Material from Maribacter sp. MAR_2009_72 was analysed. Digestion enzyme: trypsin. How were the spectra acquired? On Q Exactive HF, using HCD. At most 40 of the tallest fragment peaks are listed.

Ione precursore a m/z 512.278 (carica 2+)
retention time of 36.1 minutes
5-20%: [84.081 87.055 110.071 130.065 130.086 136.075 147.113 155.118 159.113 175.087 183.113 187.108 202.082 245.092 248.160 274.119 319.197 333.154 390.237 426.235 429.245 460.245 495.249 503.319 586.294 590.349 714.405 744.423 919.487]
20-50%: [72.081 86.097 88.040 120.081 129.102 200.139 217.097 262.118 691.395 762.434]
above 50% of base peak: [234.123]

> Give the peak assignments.
y1 = 147.113 | y2 = 248.160 | y3 = 319.197 | y4 = 390.237 | y5 = 503.319 | y6 = 590.349 | y7 = 691.395 | y8 = 762.434 | b2 = 262.118 | b3 = 333.154 | y1-H2O = 129.102 | y1-NH3 = 130.086 | y8-H2O = 744.423 | b2-NH3 = 245.092 | a1 = 87.055 | a2 = 234.123 | Imm-K-NH3 = 84.081 | Imm-L/I = 86.097 | Imm-F = 120.081

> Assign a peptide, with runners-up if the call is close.
#1 NFATSLAATK (prob. 0.99)